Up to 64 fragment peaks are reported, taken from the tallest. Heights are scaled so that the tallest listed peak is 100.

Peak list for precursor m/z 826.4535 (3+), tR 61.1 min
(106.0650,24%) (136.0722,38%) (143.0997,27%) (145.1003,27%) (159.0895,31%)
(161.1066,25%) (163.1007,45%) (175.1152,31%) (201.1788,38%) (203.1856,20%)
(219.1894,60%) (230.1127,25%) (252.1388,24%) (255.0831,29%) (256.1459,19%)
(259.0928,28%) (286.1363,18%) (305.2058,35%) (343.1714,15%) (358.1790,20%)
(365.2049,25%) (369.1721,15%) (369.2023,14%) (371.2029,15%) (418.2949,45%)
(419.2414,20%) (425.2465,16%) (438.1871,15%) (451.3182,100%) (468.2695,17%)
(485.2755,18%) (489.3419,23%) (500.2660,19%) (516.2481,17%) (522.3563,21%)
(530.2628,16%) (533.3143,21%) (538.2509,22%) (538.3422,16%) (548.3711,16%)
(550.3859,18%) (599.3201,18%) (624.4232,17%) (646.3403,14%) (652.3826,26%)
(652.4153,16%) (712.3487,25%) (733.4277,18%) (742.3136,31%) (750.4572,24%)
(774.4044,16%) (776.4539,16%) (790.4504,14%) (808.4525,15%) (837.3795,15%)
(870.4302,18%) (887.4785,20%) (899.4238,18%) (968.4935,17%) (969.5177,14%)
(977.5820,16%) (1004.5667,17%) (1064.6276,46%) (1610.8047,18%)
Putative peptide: (itraq8)-YEDWITQFLNLAEVK(itraq8) [high, 90%]
Elemental formula: C102[13C]14H177N25[15N]2O32
Calculated monoisotopic mass: 2476.3463 Da
Mass error: -3.1 ppm
Intensity explained: 19%
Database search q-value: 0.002
Residues the ladder does not order: E2-D3, W4-L9, N10-L11, A12-E13
Fragment matches: 451.3182 y1+, 136.0722 imm. Y, 159.0895 imm. W, 712.3487 b3+, 750.4572 y4+, 733.4277 y4-NH3+, 550.3859 y2+, 468.2695 b1+, 977.5820 y6+

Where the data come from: Biological source: Arachis hypogaea. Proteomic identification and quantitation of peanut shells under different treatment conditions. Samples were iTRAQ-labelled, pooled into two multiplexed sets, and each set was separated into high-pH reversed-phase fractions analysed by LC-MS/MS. Sample conditions: run type: fraction series; material: shell; extract: high-pH reversed-phase peptide fraction; itraq channels: mixed treatment conditions. The enzyme used for digestion was trypsin. Which instrument? TripleTOF 5600.